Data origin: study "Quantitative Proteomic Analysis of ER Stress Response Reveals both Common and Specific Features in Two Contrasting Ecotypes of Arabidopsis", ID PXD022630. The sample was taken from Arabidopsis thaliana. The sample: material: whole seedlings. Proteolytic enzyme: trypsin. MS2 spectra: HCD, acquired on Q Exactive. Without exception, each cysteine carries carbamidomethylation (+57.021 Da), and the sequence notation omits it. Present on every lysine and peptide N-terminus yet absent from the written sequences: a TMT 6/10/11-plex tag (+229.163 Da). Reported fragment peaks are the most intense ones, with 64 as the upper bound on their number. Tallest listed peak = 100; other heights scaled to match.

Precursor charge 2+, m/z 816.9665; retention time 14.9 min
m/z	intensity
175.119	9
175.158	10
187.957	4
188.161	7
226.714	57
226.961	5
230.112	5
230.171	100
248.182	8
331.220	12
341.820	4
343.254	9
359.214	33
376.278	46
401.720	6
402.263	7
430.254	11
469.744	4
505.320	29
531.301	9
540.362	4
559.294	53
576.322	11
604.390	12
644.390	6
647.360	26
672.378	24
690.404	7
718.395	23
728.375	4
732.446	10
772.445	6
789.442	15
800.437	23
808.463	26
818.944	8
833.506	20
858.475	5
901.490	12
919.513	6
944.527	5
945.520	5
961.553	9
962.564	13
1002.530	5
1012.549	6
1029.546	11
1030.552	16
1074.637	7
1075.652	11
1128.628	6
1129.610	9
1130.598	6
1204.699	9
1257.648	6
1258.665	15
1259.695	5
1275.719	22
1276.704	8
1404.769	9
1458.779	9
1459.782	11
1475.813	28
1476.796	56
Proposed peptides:
  EAELQTQVEK: high, 90%
Chemical formula: C65[13C]8H123N15[15N]2O24
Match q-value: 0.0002
Residues the ladder does not order: none
Fragment assignments: [(230.171, "cleaved tag"), (559.294, "b3"), (376.278, "y1"), (359.214, "b1"), (505.320, "y2"), (808.463, "precursor-NH3++"), (672.378, "b4"), (800.437, "b5"), (833.506, "y5"), (331.220, "a1"), (604.390, "y3"), (901.490, "b6"), (1029.546, "b7"), (430.254, "b2"), (732.446, "y4"), (531.301, "a3"), (961.553, "y6"), (1074.637, "y7"), (402.263, "a2"), (1257.648, "b9"), (772.445, "a5"), (644.390, "a4"), (1128.628, "b8"), (945.520, "y6-NH3 isotope"), (944.527, "y6-NH3")]